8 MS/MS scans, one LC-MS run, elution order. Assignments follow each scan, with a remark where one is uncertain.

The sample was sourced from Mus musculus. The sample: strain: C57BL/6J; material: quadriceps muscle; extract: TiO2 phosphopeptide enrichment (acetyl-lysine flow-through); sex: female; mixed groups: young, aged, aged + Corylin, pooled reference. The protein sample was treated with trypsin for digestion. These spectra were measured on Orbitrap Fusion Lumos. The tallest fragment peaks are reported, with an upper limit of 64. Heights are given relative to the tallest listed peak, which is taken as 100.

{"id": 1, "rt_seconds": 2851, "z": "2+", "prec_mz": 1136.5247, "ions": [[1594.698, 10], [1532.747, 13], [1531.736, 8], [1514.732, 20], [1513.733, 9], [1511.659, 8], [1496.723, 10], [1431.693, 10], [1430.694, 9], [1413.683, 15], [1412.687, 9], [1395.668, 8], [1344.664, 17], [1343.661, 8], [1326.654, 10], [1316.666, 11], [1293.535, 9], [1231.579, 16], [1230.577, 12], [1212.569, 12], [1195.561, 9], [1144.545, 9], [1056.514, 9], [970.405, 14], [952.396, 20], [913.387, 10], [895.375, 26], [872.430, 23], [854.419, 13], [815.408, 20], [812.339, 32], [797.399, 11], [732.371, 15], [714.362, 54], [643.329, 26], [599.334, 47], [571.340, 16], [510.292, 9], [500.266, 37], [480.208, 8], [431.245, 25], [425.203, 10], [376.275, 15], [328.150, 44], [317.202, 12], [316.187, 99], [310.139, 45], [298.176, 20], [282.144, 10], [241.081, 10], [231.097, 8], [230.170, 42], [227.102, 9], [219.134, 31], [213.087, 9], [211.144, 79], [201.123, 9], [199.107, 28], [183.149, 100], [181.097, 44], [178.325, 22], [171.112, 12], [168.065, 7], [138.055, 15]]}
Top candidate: [TMT6plex]-SNS[Phospho]VDTGPSSSLSTPTEPLS
P(correct): 99%
Lower-ranked matches: none found
Mods: a TMT 6/10/11-plex tag on the N-terminus and phosphorylation on S3
Molecular formula: C88[13C]4H152N22[15N]O41P
Calculated monoisotopic mass: 2271.0358 Da
Share of listed intensity explained: 77%
Measured neutral mass: 2271.035 Da
Order taken from the database: S3-D5, P8-T14, P15-E17, L19-S20
Peak annotations:
| m/z | ion |
|---|---|
| 171.11 | TP-CO internal |
| 181.10 | TP-H2O internal |
| 183.15 | PL-CO internal |
| 199.11 | TP internal |
| 201.12 | y2-H2O |
| 211.14 | PL internal |
| 213.09 | TE-H2O internal |
| 219.13 | y2 |
| 227.10 | EP internal |
| 230.17 | tag ion |
| 231.10 | TE internal |
| 298.18 | y3-H2O |
| 310.14 | PTE-H2O internal |
| 316.19 | y3 |
| 317.20 | b1 |
| 328.15 | PTE internal |
| 425.20 | PTEP internal |
| 431.25 | b2 |
| 500.27 | b3-H3PO4 |
| 599.33 | b4-H3PO4 |
| 643.33 | y6 |
| 714.36 | b5-H3PO4 |
| 812.34 | b5 |
| 815.41 | b6-H3PO4 |
| 872.43 | b7-H3PO4 |
| 895.38 | b6-H2O |
| 913.39 | b6 |
| 952.40 | b7-H2O |
| 970.41 | b7 |
| 1056.51 | b9-H3PO4 |
| 1230.58 | b11-H3PO4 |
| 1231.58 | b11-H3PO4+i |
| 1343.66 | b12-H3PO4 |
| 1430.69 | b13-H3PO4 |
| 1431.69 | b13-H3PO4+i |
| 1511.66 | b13-NH3 |
| 1531.74 | b14-H3PO4 |
| 1532.75 | b14-H3PO4+i |

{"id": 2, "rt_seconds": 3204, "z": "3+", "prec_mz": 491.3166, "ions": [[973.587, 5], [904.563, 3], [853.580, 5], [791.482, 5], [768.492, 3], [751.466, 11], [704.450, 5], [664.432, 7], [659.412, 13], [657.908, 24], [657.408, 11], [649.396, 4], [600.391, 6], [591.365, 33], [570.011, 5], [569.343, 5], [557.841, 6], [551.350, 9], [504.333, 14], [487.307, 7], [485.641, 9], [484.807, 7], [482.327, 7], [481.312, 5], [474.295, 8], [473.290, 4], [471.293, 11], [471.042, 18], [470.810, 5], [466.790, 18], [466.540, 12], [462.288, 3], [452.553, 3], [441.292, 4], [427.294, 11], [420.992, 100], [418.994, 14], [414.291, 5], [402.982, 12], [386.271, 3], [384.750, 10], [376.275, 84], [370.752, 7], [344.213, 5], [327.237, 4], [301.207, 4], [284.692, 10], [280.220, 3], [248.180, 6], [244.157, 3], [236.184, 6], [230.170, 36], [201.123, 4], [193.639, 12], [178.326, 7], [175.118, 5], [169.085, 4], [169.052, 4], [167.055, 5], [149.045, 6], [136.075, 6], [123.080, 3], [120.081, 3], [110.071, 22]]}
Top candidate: [TMT6plex]-RLS[Dehydrated]LSLSQK[TMT6plex]
P(correct): 85%
Lower-ranked matches: something else (prob. 15%)
Mods: a TMT 6/10/11-plex tag on the N-terminus, dehydration on S3 and a TMT 6/10/11-plex tag on K9
Molecular formula: C60[13C]8H120N16[15N]2O17
Calculated monoisotopic mass: 1470.9288 Da
Share of listed intensity explained: 41%
Measured neutral mass: 1470.928 Da
Order taken from the database: none
Peak annotations:
| m/z | ion |
|---|---|
| 193.64 | b1^2 |
| 230.17 | tag ion |
| 244.16 | y2-NH3^2 |
| 284.69 | b3^2 |
| 344.21 | y4-NH3^2 |
| 376.28 | y1 |
| 384.75 | b5^2 |
| 386.27 | b1 |
| 441.29 | b6^2 |
| 482.33 | b2-NH3 |
| 484.81 | b7^2 |
| 485.64 | precursor-NH3^3 |
| 504.33 | y2 |
| 551.35 | b3-NH3 |
| 591.37 | y3 |
| 664.43 | b4-NH3 |
| 704.45 | y4 |
| 751.47 | b5-NH3 |
| 768.49 | b5 |
| 791.48 | y5 |
| 904.56 | y6 |
| 973.59 | y7 |

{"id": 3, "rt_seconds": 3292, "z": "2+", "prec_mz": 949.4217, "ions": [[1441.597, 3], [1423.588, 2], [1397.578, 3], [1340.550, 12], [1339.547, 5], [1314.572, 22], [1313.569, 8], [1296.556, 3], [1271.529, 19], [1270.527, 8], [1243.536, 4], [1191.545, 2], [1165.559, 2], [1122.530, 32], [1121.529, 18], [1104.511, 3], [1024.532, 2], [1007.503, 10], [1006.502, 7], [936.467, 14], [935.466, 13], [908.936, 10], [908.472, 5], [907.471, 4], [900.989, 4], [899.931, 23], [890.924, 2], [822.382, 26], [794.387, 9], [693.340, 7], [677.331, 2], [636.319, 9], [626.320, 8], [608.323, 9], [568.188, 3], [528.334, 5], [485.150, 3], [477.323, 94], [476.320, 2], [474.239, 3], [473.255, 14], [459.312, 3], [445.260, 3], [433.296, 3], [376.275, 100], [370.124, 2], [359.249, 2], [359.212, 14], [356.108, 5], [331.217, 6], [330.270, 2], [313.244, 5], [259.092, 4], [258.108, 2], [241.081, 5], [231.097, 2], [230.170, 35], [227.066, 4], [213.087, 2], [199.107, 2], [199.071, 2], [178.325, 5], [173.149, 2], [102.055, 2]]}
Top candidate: [TMT6plex]-ENYGELADC[Methylthio]C[Methylthio]TK[TMT6plex] via the M+2 peak
P(correct): 99%
Lower-ranked matches: none found
Mods: a TMT 6/10/11-plex tag on the N-terminus, methylthio (MMTS) blocking on C9, methylthio (MMTS) blocking on C10 and a TMT 6/10/11-plex tag on K12
Molecular formula: C72[13C]8H128N16[15N]2O26S4
Calculated monoisotopic mass: 1894.8339 Da
Share of listed intensity explained: 74%
Measured neutral mass: 1896.829 Da (M+2 peak)
Order taken from the database: none
Peak annotations:
| m/z | ion |
|---|---|
| 102.06 | imm(E) |
| 230.17 | tag ion |
| 331.22 | a1 |
| 359.21 | b1 |
| 359.25 | y1-NH3 |
| 376.28 | y1 |
| 445.26 | a2 |
| 459.31 | y2-H2O |
| 473.26 | b2 |
| 477.32 | y2 |
| 608.32 | a3 |
| 626.32 | y3 |
| 636.32 | b3 |
| 693.34 | b4 |
| 794.39 | a5 |
| 822.38 | b5 |
| 907.47 | a6 |
| 908.47 | a6+i |
| 935.47 | b6 |
| 936.47 | b6+i |
| 1006.50 | b7 |
| 1007.50 | b7+i |
| 1104.51 | b8-NH3 |
| 1121.53 | b8 |
| 1122.53 | b8+i |
| 1270.53 | b9 |
| 1271.53 | b9+i |
| 1423.59 | y10 |

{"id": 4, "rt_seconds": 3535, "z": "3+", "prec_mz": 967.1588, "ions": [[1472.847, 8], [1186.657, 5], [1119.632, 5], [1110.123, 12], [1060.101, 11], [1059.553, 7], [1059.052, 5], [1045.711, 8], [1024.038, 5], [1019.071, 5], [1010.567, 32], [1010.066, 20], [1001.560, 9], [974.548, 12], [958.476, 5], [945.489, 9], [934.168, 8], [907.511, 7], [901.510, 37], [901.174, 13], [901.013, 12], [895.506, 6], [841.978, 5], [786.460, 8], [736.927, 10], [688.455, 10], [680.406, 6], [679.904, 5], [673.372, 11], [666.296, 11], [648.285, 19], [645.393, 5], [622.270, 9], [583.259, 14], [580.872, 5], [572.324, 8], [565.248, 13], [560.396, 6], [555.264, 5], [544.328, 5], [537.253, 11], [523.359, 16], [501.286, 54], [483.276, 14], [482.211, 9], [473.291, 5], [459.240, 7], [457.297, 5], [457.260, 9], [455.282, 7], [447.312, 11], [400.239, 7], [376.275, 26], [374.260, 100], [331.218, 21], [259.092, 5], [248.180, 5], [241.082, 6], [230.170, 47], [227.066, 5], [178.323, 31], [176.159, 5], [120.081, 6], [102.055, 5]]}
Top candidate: [TMT6plex]-TC[Methylthio]TTVAFTQVNS[Phospho]EDK[TMT6plex]GALAK[TMT6plex] via the M+2 peak
P(correct): 98%
Lower-ranked matches: none found
Mods: a TMT 6/10/11-plex tag on the N-terminus, methylthio (MMTS) blocking on C2, phosphorylation on S12, a TMT 6/10/11-plex tag on K15 and a TMT 6/10/11-plex tag on K20
Molecular formula: C113[13C]12H209N27[15N]3O41PS2
Calculated monoisotopic mass: 2896.4684 Da
Share of listed intensity explained: 42%
Measured neutral mass: 2898.455 Da (M+2 peak)
Order taken from the database: C2-V5, A6-S12, G16-A17
Peak annotations:
| m/z | ion |
|---|---|
| 102.06 | imm(E) |
| 120.08 | imm(F) |
| 230.17 | tag ion |
| 331.22 | b1 |
| 376.28 | y1 |
| 447.31 | y2 |
| 523.36 | y6^2 |
| 560.40 | y3 |
| 580.87 | y7^2 |
| 645.39 | y8^2 |
| 679.90 | y9-H3PO4^2 |
| 680.41 | y9-H3PO4^2+i |
| 688.46 | y5 |
| 736.93 | y10-H3PO4^2 |
| 786.46 | y11-H3PO4^2 |
| 901.01 | y13-H3PO4^2 |
| 901.51 | y13-H3PO4^2+i |
| 974.55 | y14-H3PO4^2 |
| 1010.07 | y15-H3PO4^2 |
| 1010.57 | y15-H3PO4^2+i |
| 1045.71 | y6 |
| 1059.05 | y15^2 |
| 1059.55 | y15^2+i |
| 1110.12 | y17-H3PO4^2 |
| 1472.85 | y10-H3PO4 |

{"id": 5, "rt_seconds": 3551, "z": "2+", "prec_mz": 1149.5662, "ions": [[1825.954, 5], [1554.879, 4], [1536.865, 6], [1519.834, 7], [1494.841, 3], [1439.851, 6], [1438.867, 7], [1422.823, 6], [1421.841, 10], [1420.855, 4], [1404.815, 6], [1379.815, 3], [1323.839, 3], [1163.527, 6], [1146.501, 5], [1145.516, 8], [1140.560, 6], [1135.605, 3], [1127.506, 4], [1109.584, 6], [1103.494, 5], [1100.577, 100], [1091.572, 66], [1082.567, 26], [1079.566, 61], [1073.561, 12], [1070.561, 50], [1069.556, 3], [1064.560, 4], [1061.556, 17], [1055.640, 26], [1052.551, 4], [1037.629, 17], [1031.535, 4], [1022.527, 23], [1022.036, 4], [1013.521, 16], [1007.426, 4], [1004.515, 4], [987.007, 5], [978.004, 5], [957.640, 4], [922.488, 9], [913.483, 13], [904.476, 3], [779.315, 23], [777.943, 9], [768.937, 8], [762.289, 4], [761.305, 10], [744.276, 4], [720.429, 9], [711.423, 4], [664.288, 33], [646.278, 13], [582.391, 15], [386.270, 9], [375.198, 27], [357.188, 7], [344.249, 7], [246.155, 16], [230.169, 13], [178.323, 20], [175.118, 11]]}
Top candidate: [TMT6plex]-RLTGGLLDRLDDS[Phospho]SDQ[Deamidated]AR
P(correct): 90%
Lower-ranked matches: none found
Mods: a TMT 6/10/11-plex tag on the N-terminus, phosphorylation on S13 and deamidation on Q16
Molecular formula: C88[13C]4H158N28[15N]O37P
Calculated monoisotopic mass: 2297.1216 Da
Share of listed intensity explained: 45%
Measured neutral mass: 2297.118 Da
Order taken from the database: L2-D8, R9-D11, S13-D15
Peak annotations:
| m/z | ion |
|---|---|
| 175.12 | y1 |
| 230.17 | tag ion |
| 246.16 | y2 |
| 357.19 | y3-H2O |
| 375.20 | y3 |
| 386.27 | b1 |
| 582.39 | b3-H2O |
| 646.28 | y6-H3PO4 |
| 711.42 | b11-H2O^2 |
| 720.43 | b11^2 |
| 761.31 | y7-H3PO4 |
| 768.94 | b12-H2O^2 |
| 777.94 | b12^2 |
| 913.48 | b15-H3PO4^2 |
| 978.00 | b16-H3PO4^2 |
| 1013.52 | b17-H3PO4^2 |
| 1037.63 | b8-H2O |
| 1055.64 | b8 |
| 1100.58 | precursor-H3PO4^2 |
| 1140.56 | precursor-H2O^2 |
| 1145.52 | y10-H3PO4 |
| 1421.84 | b11-H2O |
| 1422.82 | b11-NH3 |
| 1439.85 | b11 |
| 1536.87 | b12-H2O |
| 1554.88 | b12 |
| 1825.95 | b15-H3PO4 |

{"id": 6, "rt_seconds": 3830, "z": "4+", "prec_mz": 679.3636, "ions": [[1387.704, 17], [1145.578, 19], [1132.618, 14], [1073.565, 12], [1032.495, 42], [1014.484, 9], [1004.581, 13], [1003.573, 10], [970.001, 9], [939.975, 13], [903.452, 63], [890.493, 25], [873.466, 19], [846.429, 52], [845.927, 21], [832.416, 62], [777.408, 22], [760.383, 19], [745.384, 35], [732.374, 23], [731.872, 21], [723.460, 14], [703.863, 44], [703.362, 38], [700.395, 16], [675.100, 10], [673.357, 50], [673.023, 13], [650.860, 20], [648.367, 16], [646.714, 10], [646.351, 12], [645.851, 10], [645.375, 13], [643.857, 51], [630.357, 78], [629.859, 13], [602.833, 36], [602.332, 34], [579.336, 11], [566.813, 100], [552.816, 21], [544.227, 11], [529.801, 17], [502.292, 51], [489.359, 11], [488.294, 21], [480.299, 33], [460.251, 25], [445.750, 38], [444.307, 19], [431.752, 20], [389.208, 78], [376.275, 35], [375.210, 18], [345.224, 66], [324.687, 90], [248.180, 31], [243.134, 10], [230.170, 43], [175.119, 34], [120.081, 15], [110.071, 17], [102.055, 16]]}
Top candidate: unknown
Measured neutral mass: 2713.425 Da

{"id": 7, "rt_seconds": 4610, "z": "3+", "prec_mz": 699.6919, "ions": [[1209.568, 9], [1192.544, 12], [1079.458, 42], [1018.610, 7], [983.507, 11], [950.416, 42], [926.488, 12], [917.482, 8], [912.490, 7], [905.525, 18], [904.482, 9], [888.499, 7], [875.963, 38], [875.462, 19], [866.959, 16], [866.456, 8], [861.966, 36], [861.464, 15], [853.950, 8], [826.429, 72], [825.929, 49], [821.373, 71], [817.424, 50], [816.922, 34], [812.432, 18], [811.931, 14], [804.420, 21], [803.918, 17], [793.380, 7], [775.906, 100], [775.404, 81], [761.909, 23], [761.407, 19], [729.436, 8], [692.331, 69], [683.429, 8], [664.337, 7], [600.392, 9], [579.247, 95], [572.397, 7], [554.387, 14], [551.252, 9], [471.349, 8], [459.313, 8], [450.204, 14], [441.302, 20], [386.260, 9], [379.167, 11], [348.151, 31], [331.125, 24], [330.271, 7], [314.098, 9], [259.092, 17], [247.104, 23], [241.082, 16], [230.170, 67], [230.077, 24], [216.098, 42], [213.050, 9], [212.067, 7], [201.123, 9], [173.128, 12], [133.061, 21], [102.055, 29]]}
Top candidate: [TMT6plex]-C[Methylthio]AELEEELK[TMT6plex]TVTNN
P(correct): 99%
Lower-ranked matches: none found
Mods: a TMT 6/10/11-plex tag on the N-terminus, methylthio (MMTS) blocking on C1 and a TMT 6/10/11-plex tag on K9
Molecular formula: C82[13C]8H151N19[15N]2O31S2
Calculated monoisotopic mass: 2096.0535 Da
Share of listed intensity explained: 82%
Measured neutral mass: 2096.054 Da
Order taken from the database: none
Peak annotations:
| m/z | ion |
|---|---|
| 102.06 | imm(E) |
| 133.06 | y1 |
| 173.13 | TV-CO internal |
| 201.12 | TV internal |
| 216.10 | TN internal |
| 230.08 | y2-NH3 |
| 230.17 | tag ion |
| 241.08 | EE-H2O internal |
| 247.10 | y2 |
| 259.09 | EE internal |
| 331.13 | y3-NH3 |
| 348.15 | y3 |
| 379.17 | b1 |
| 441.30 | K[TMT6plex]T-H2O internal |
| 450.20 | b2 |
| 459.31 | K[TMT6plex]T internal |
| 471.35 | LK[TMT6plex] internal |
| 551.25 | a3 |
| 554.39 | LK[TMT6plex]T-H2O internal |
| 572.40 | LK[TMT6plex]T internal |
| 579.25 | b3 |
| 600.39 | ELK[TMT6plex] internal |
| 664.34 | a4 |
| 692.33 | b4 |
| 729.44 | EELK[TMT6plex] internal |
| 775.40 | b9^2 |
| 775.91 | b9^2+i |
| 793.38 | a5 |
| 816.92 | b10-H2O^2 |
| 817.42 | b10-H2O^2+i |
| 821.37 | b5 |
| 825.93 | b10^2 |
| 826.43 | b10^2+i |
| 866.46 | b11-H2O^2 |
| 866.96 | b11-H2O^2+i |
| 875.46 | b11^2 |
| 875.96 | b11^2+i |
| 888.50 | y6-NH3 |
| 905.53 | y6 |
| 950.42 | b6 |
| 1018.61 | y7 |
| 1079.46 | b7 |
| 1192.54 | b8 |

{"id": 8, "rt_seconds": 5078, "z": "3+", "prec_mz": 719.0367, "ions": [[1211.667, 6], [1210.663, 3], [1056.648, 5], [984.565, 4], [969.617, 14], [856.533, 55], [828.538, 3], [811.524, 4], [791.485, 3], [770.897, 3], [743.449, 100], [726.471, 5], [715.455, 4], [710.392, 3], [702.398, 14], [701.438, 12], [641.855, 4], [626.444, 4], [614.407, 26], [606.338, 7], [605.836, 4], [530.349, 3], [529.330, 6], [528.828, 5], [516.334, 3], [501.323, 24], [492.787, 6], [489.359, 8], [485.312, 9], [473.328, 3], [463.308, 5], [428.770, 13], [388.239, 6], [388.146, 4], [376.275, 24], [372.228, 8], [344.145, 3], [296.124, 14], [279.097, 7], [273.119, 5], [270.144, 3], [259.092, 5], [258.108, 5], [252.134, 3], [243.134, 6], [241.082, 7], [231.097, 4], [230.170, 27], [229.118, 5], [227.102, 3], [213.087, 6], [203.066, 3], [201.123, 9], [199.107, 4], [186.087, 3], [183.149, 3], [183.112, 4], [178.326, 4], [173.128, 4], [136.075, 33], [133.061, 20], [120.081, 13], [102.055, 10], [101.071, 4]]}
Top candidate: [TMT6plex]-SAILEILSSTVEDSGQYN
P(correct): 99%
Lower-ranked matches: none found
Mods: a TMT 6/10/11-plex tag on the N-terminus
Molecular formula: C90[13C]4H152N21[15N]O35
Calculated monoisotopic mass: 2154.0895 Da
Share of listed intensity explained: 64%
Measured neutral mass: 2154.088 Da
Order taken from the database: S1-A2, S9-Q16
Peak annotations:
| m/z | ion |
|---|---|
| 101.07 | imm(Q) |
| 102.06 | imm(E) |
| 133.06 | y1 |
| 136.08 | imm(Y) |
| 173.13 | LS-CO internal |
| 183.11 | LS-H2O internal |
| 186.09 | GQ internal |
| 201.12 | LS internal |
| 203.07 | DS internal |
| 229.12 | VE internal |
| 230.17 | tag ion |
| 243.13 | LE internal |
| 273.12 | SGQ internal |
| 279.10 | y2-NH3 |
| 296.12 | y2 |
| 344.15 | VED internal |
| 388.15 | DSGQ internal |
| 388.24 | b2 |
| 473.33 | a3 |
| 501.32 | b3 |
| 614.41 | b4 |
| 715.46 | a5 |
| 743.45 | b5 |
| 828.54 | a6 |
| 856.53 | b6 |
| 969.62 | b7 |
| 1056.65 | b8 |